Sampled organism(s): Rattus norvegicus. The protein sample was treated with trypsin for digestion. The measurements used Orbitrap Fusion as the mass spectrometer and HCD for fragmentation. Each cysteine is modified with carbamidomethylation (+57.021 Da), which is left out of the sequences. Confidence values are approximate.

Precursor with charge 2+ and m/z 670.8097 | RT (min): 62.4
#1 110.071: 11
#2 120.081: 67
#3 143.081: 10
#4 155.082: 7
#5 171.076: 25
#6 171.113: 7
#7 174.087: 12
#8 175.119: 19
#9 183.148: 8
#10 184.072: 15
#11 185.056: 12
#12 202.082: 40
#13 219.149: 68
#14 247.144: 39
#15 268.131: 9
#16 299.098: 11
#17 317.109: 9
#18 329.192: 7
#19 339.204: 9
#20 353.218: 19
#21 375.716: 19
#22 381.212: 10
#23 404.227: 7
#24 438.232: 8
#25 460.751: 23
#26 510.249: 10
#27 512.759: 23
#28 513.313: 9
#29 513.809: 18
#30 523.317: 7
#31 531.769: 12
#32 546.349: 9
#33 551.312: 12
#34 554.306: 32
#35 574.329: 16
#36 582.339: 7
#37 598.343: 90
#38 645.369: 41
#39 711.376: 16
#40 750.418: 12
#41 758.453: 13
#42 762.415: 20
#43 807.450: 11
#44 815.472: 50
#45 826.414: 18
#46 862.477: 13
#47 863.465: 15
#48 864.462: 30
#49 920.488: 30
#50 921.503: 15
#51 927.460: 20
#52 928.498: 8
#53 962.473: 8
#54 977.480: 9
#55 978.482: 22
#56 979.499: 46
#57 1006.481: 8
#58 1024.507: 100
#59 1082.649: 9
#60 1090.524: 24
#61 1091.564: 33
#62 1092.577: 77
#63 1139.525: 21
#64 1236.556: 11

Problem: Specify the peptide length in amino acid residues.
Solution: 11 residues in total.

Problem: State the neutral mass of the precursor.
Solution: The expression (m/z − 1.00728) × 2 evaluates to 1339.605 Da.

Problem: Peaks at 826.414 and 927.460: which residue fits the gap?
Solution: The spacing comes out at 101.046. That corresponds to threonine (T), residue mass 101.048.

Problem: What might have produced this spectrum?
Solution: NSDPTDEFFLR
Confidence: confident

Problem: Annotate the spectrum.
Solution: 120.081 [imm F], 174.087 [a2], 175.119 [y1], 184.072 [b2-H2O], 185.056 [b2-NH3], 202.082 [b2], 299.098 [b3-H2O], 317.109 [b3], 512.759 [y8 2+], 582.339 [y4], 711.376 [y5], 826.414 [y6], 927.460 [y7], 1006.481 [y8-H2O], 1024.507 [y8], 1139.525 [y9]

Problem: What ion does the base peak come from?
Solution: You are looking at y8 at m/z 1024.507, which corresponds to the last 8 residues (PTDEFFLR), charge 1+.

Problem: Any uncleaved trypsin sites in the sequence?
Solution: No missed sites.